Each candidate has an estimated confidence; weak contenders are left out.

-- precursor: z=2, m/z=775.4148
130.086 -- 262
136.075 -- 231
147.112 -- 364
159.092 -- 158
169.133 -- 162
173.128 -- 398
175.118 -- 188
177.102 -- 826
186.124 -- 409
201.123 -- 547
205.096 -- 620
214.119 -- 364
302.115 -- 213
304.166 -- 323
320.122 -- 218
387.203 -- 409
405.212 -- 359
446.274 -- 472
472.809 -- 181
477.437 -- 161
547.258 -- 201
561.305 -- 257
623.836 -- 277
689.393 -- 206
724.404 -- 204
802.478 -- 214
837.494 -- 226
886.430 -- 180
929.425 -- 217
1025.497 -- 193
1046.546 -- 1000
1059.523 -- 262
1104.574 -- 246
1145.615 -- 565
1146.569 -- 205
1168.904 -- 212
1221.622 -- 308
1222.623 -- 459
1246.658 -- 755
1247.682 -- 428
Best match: GFVTVDELKDWIK
ID confidence: confident
PTMs: none
Theoretical neutral mass: 1548.8188 Da
Error: -2.4 ppm
Share of listed intensity explained: 59%
Bond coverage: 9 of 12
Protein match: Calumenin (CALU, O43852)
Residues: 86-98
Protein's organism: Homo sapiens
Fragment annotation:
130.086 -- 262 [y1-17]
136.075 -- 231 [?]
147.112 -- 364 [y1]
159.092 -- 158 [Imm-W]
169.133 -- 162 [?]
173.128 -- 398 [internal VT-28]
175.118 -- 188 [?]
177.102 -- 826 [a2]
186.124 -- 409 [?]
201.123 -- 547 [internal VT]
205.096 -- 620 [b2]
214.119 -- 364 [?]
302.115 -- 213 [?]
304.166 -- 323 [b3]
320.122 -- 218 [?]
387.203 -- 409 [b4-18]
405.212 -- 359 [b4]
446.274 -- 472 [y3]
472.809 -- 181 [?]
477.437 -- 161 [?]
547.258 -- 201 [?]
561.305 -- 257 [y4]
623.836 -- 277 [y10^2]
689.393 -- 206 [y5]
724.404 -- 204 [?]
802.478 -- 214 [y6]
837.494 -- 226 [?]
886.430 -- 180 [?]
929.425 -- 217 [?]
1025.497 -- 193 [?]
1046.546 -- 1000 [y8]
1059.523 -- 262 [?]
1104.574 -- 246 [?]
1145.615 -- 565 [y9]
1146.569 -- 205 [?]
1168.904 -- 212 [?]
1221.622 -- 308 [?]
1222.623 -- 459 [?]
1246.658 -- 755 [y10]
1247.682 -- 428 [?]

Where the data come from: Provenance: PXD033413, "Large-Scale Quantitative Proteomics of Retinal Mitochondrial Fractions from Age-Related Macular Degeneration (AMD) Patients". The sample originates from Homo sapiens. Sample details: material: retinal pigment epithelium, organelle-enriched fraction; clinical group: early AMD (Minnesota Grading System stage 2). The proteins underwent trypsin digestion. Mass spectrometer: Orbitrap Fusion Lumos.